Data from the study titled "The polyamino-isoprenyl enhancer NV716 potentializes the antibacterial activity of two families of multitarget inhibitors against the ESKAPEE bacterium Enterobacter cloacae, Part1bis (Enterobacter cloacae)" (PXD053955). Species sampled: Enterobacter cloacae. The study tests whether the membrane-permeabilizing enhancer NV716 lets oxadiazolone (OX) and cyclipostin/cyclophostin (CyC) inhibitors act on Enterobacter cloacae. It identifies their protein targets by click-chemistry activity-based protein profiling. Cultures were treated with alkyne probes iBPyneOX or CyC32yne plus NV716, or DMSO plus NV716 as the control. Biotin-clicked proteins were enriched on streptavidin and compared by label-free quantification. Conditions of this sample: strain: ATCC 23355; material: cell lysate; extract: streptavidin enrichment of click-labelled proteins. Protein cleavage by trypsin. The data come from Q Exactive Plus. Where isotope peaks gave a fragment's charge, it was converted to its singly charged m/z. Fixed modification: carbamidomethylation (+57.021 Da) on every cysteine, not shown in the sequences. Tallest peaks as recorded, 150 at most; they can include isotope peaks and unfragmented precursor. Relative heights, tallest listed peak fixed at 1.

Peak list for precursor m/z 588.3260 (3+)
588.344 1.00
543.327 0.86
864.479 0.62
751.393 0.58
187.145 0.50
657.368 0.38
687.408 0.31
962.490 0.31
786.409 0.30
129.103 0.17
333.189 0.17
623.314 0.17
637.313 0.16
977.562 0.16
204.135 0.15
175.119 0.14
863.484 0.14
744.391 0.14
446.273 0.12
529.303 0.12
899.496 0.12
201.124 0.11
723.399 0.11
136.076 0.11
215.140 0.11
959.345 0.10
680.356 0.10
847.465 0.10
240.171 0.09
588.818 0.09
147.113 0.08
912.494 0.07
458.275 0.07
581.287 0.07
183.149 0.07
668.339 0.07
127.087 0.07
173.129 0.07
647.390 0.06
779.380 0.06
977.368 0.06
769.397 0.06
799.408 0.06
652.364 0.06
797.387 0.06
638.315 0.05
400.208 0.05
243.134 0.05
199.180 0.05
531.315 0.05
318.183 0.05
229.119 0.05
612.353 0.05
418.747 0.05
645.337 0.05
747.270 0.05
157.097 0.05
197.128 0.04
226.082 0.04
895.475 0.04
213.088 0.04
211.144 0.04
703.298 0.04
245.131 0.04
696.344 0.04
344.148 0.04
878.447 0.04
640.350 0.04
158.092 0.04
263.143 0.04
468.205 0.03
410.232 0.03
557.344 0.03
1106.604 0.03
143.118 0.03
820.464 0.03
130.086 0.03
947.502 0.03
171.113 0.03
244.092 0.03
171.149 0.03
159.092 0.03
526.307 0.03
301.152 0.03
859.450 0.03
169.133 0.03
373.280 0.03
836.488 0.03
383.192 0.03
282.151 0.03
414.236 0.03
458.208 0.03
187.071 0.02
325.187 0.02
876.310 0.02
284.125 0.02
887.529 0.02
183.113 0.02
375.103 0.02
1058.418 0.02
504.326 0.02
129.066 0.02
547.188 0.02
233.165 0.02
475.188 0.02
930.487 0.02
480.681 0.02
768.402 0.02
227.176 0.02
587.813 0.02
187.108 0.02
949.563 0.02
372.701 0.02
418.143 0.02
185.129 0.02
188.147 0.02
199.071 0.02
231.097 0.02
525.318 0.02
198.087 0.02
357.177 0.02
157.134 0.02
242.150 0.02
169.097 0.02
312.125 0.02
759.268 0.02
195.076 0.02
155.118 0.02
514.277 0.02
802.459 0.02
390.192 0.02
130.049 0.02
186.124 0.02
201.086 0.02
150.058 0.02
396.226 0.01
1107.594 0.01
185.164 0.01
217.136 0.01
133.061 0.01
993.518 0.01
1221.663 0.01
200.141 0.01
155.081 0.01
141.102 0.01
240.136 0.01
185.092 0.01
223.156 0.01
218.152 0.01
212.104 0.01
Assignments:
175.12  y1+
333.19  y3+
446.27  y4+
543.33  y5+
657.37  y6+
786.41  y7+
899.50  y8+
171.11  b2+
581.29  b5+
680.36  b6+
751.39  b7+
864.48  b8+
977.56  b9+
1106.60  b10+
158.09  y1-NH3+
525.32  y5-H2O+
768.40  y7-H2O+
143.12  a2+
652.36  a6+
723.40  a7+
836.49  a8+
949.56  a9+
157.13  internal AL-CO
183.15  internal PI-CO
185.13  internal AL
199.18  internal LL-CO
211.14  internal PI
212.10  internal NP
215.14  internal LE-CO
226.08  internal EN-H2O
227.18  internal LL
243.13  internal LE
244.09  internal EN
325.19  internal NPI
357.18  internal LEN
468.21  internal GLHC
1107.59  b10+ isotope
Peptide matches:
1) LGLHCVALLENPIGTR (prob. 99%)
PTMs: only the fixed ones; Molecular formula: C77H131N23O22S; Share of listed intensity explained: 40%; Bonds covered: 11 of 15; Measured neutral mass: 1761.956 Da